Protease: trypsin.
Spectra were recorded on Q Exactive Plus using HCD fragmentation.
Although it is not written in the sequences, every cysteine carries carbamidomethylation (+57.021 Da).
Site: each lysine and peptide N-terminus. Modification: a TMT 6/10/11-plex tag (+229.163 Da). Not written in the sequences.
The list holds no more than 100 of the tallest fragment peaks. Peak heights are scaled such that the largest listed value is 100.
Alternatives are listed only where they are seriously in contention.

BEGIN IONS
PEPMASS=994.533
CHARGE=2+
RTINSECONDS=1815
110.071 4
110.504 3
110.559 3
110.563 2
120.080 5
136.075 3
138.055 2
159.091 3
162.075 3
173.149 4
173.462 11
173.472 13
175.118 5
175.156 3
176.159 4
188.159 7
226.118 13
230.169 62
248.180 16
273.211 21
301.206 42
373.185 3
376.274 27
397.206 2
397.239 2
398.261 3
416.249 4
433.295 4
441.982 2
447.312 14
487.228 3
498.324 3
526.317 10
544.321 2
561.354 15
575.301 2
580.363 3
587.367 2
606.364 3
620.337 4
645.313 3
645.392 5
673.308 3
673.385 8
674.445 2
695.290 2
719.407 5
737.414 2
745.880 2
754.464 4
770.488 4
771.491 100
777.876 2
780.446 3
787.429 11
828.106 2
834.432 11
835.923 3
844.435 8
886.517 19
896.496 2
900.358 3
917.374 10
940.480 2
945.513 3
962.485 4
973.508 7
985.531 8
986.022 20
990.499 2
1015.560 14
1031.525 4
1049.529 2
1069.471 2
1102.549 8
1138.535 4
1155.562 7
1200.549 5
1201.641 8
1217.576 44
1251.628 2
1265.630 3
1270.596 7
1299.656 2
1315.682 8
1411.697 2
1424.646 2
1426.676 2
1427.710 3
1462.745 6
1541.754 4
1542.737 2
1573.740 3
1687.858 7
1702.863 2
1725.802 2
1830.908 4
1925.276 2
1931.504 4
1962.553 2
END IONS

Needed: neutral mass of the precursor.
Take the m/z, subtract 1.00728, multiply what remains by 2, and you get 1987.051 Da.

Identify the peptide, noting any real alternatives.
APQFNWEDPLNAK [almost certain, 99%]

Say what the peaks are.
y1 +K = 376.27, y2 +A = 447.31, y3 +N = 561.35, y4 +L = 674.45, y5 +P = 771.49, y6 +D = 886.52, y7 +E = 1015.56, y8 +W = 1201.64, y9 +N = 1315.68, y10 +F = 1462.75, y12 +PQ = 1687.86, y12(2+) = 844.44, b1 +A = 301.21, b2 +P = 398.26, b3 +Q = 526.32, b4 +F = 673.39, b5 +N = 787.43, b6 +W = 973.51, b7 +E = 1102.55, b8 +D = 1217.58, b10 +PL = 1427.71, b11 +N = 1541.75, y5-NH3 = 754.46, y12-NH3(2+) = 835.92, b8-NH3 = 1200.55, a1 = 273.21, a3 = 498.32, a4 = 645.39, a6 = 945.51, precursor-H2O(2+) = 985.53, precursor-NH3(2+) = 986.02, int PQ = 226.12, int PQF = 373.19, int PQFN = 487.23, int PQFNW = 673.31, F immonium = 120.08, W immonium = 159.09, cleaved tag = 230.17

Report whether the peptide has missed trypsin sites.
Missed sites: 0.

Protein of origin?
glutaryl-CoA dehydrogenase (ETF) (CTHT_0016680, G0S2B8, Chaetomium thermophilum), residues 32 to 44.

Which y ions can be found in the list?
y1, y2, y3, y4, y5, y6, y7, y8, y9, y10 and y12.